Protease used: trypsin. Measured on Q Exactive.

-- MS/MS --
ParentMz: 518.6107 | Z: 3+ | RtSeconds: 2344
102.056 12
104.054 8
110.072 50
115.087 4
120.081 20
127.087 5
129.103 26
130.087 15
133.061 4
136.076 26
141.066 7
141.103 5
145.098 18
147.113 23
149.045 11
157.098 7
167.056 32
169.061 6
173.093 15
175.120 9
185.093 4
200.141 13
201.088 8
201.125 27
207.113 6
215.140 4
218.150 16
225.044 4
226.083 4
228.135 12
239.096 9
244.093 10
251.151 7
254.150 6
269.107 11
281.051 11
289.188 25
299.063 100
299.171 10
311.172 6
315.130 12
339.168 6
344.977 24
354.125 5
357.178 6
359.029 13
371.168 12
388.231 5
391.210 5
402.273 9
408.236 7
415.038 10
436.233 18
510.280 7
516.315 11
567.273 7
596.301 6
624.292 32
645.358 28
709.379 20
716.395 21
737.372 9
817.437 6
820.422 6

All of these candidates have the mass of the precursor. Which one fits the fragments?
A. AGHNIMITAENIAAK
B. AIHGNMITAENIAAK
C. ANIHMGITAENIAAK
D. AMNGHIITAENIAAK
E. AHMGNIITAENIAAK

Which one? C, ANIHMGITAENIAAK.

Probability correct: 99%
Assignments: {"imm(E)": 102.056, "imm(M)": 104.054, "imm(H)": 110.072, "y1-18": 129.103, "y1-17": 130.087, "y3^2": 145.098, "y1": 147.113, "b2-17": 169.061, "y2-18": 200.141, "y2-17": 201.125, "y2": 218.150, "y3": 289.188, "b3": 299.171, "internal-AEN": 315.130, "internal-ENI-18": 339.168, "internal-ENI": 357.178, "y4": 402.273, "a4": 408.236, "b4": 436.233, "y5": 516.315, "b5": 567.273, "a6": 596.301, "b6": 624.292, "y6": 645.358, "a7": 709.379, "y7": 716.395, "b7": 737.372, "y8": 817.437, "b8-18": 820.422}